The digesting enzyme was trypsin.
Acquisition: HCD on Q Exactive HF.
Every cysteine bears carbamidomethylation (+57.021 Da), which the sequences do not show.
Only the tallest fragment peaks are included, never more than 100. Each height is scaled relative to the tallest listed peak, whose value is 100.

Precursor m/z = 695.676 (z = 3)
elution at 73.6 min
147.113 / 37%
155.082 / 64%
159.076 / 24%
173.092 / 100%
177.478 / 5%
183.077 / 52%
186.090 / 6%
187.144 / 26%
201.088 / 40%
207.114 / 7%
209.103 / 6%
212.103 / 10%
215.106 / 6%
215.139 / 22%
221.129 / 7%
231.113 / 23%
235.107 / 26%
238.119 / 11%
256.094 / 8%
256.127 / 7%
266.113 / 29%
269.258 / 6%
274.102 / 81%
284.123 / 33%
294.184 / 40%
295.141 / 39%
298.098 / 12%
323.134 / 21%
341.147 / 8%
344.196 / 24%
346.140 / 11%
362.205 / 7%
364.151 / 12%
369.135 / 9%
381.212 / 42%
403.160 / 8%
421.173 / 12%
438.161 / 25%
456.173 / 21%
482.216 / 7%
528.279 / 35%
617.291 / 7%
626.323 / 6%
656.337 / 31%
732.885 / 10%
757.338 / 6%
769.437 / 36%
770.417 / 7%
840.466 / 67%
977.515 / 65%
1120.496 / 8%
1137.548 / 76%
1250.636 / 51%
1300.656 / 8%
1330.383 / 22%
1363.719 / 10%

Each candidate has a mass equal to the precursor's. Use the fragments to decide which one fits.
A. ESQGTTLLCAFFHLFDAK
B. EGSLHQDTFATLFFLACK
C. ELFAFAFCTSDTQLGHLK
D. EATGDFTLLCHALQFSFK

The peptide is EATGDFTLLCHALQFSFK (D). b and y ion matches: 1 for A, 2 for B, 1 for C and 13 for D.

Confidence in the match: 99%
Matched peaks:
147.113: y(1)
294.184: y(2)
381.212: y(3)
528.279: y(4)
656.337: y(5)
769.437: y(6)
840.466: y(7)
977.515: y(8)
1137.548: y(9)
1250.636: y(10)
1363.719: y(11)
732.885: y(12)^2+
201.088: b(2)
256.127: y(4)-NH3^2+
183.077: b(2)-H2O
284.123: b(3)-H2O
341.147: b(4)-H2O
456.173: b(5)-H2O
173.092: a(2)
159.076: internal TG
187.144: internal TL-CO
207.114: internal FS-CO
209.103: internal HA
215.139: internal TL
235.107: internal FS
256.094: internal TGD-H2O
274.102: internal TGD
298.098: internal CH
344.196: internal FTL-H2O
346.140: internal DFT-H2O
362.205: internal FTL
364.151: internal DFT
369.135: internal CHA
421.173: internal TGDF
482.216: internal LCHA